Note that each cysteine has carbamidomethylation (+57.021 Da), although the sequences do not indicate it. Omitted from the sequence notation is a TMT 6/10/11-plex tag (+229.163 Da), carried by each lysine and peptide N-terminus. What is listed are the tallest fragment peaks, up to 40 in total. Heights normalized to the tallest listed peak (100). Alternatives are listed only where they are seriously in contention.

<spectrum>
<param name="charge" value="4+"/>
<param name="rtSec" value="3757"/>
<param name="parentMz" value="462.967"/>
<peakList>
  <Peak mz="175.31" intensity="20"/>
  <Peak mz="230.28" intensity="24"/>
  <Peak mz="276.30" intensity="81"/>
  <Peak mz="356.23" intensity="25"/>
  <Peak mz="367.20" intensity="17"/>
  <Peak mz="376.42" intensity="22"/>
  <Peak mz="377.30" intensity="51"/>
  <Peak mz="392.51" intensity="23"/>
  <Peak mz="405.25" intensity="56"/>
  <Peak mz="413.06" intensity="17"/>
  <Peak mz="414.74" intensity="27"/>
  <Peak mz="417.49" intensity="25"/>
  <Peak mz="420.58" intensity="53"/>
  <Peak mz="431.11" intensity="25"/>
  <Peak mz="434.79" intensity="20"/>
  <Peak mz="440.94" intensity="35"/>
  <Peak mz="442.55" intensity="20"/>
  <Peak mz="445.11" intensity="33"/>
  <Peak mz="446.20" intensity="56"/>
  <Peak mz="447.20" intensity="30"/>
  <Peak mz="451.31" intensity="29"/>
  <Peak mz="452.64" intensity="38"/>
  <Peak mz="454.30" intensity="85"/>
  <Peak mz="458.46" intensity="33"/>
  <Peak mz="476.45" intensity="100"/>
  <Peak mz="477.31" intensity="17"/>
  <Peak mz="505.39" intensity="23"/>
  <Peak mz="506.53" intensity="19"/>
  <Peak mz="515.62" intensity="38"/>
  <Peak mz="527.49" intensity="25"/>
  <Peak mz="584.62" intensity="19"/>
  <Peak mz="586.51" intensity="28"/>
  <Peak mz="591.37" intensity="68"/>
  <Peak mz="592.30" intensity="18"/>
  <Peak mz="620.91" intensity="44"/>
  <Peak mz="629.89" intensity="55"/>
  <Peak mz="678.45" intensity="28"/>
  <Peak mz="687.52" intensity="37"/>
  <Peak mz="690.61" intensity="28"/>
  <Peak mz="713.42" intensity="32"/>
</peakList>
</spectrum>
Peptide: M(ox)VDSLQTSLDAETR with a calcium ion in place of two protons (+37.947 Da) (unlocalised)
Assignment confidence: probable, 90%
Precursor neutral mass: 1847.839 Da
Identified fragments: y1 = 175.31 | y2 = 276.30 | b1 = 377.30 | y3 = 405.25 | b2 or y4 = 476.45 | y10++ = 586.51 | b3 = 591.37 | b3 13C = 592.30 | y11++ = 629.89 | b4 = 678.45 | y12++ or b10++ = 687.52

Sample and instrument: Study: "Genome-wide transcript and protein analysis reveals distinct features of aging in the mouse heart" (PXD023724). Sampled organism(s): Mus musculus. Cross-sectional aging study of hearts from genetically diverse Diversity Outbred mice at 6, 12 and 18 months of age, combining transcriptome and TMT proteome data to find age-related changes and genetic loci modulating them. Ten mice of mixed age and sex were labelled per TMT 10-plex batch, and each batch was fractionated. Conditions of this sample: strain: Diversity Outbred; material: heart; mixed in run: 10 mice of ages 6, 12 and 18 months, both sexes. Peptides were generated by digestion with trypsin. For these measurements the instrument was Orbitrap Fusion and fragmentation was done by CID. The fragment scans are low resolution (about ±0.5 m/z).